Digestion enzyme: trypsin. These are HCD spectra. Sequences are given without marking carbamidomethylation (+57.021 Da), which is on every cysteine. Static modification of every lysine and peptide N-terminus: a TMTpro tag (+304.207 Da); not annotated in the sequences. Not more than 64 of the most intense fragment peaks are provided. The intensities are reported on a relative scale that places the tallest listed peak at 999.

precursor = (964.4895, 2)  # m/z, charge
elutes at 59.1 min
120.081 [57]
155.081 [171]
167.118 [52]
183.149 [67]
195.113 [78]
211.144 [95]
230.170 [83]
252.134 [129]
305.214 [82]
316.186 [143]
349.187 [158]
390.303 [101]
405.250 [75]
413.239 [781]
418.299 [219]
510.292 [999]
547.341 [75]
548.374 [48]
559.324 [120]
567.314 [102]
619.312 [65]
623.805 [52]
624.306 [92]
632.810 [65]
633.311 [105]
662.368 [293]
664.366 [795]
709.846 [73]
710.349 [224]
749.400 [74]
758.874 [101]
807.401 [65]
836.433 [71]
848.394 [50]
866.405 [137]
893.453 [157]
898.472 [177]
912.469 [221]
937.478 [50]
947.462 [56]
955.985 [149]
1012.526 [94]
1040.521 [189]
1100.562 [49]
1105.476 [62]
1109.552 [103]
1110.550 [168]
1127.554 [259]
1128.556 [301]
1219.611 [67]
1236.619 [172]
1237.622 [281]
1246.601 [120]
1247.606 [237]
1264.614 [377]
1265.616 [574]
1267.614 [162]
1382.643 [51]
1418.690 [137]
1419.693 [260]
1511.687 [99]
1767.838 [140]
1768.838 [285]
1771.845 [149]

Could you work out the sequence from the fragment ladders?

At charge 2+, a precursor m/z of 964.4895 gives a neutral mass of 1926.964 Da.

With water plus a proton (19.018) as the starting point, the y ladder from the C-terminus reads:
y? 316.186: +297.168 = an unresolved gap
y? 413.239: +97.053 = P
y? 510.292: +97.053 = P
y? 567.314: +57.022 = G
y? 664.366: +97.052 = P
Between the last y ion and the whole peptide (MH+): 1263.61 = an unresolved gap

Stepping through the b ions from the N-terminus, beginning from a proton (1.007):
b1 418.299: +417.292 = L/I with the terminal +304.21
b2 547.341: +129.042 = E
b3 662.368: +115.027 = D
b4 749.400: +87.032 = S
b5 836.433: +87.033 = S
b6 893.453: +57.020 = G
b7 1040.521: +147.068 = F
b8 1127.554: +87.033 = S
b9 1264.614: +137.060 = H
b11 1418.690: +154.076 = possibly G + P

Reading, N- to C-terminus: LEDSSGFSHPGPP[gap 297.168] (unresolved stretches are given as masses). Each L may be isoleucine.

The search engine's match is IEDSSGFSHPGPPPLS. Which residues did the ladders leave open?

297.168 = PLS (calculated 297.169)
Whole peptide: calculated 1926.965 Da, measured 1926.964.

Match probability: 0.99
Peak labels: 120.081 is imm(F), 155.081 is internal PG, 167.118 is internal PP-CO, 183.149 is internal PL-CO, 195.113 is internal PP, 211.144 is internal PL, 252.134 is internal PGP, 305.214 is whole tag, 316.186 is y(3)+, 349.187 is internal PGPP, 390.303 is a(1)+, 405.250 is internal PPPL, 413.239 is y(4)+, 418.299 is b(1)+, 510.292 is y(5)+, 547.341 is b(2)+, 559.324 is internal PGPPPL, 567.314 is y(6)+, 623.805 is b(9)-H2O++, 632.810 is b(9)++, 662.368 is b(3)+, 664.366 is y(7)+, 709.846 is b(11)++, 749.400 is b(4)+, 836.433 is b(5)+, 893.453 is b(6)+, 1012.526 is a(7)+, 1040.521 is b(7)+, 1109.552 is b(8)-H2O+, 1127.554 is b(8)+, 1128.556 is b(8)+ isotope, 1236.619 is a(9)+, 1246.601 is b(9)-H2O+, 1264.614 is b(9)+, 1265.616 is b(9)+ isotope, 1418.690 is b(11)+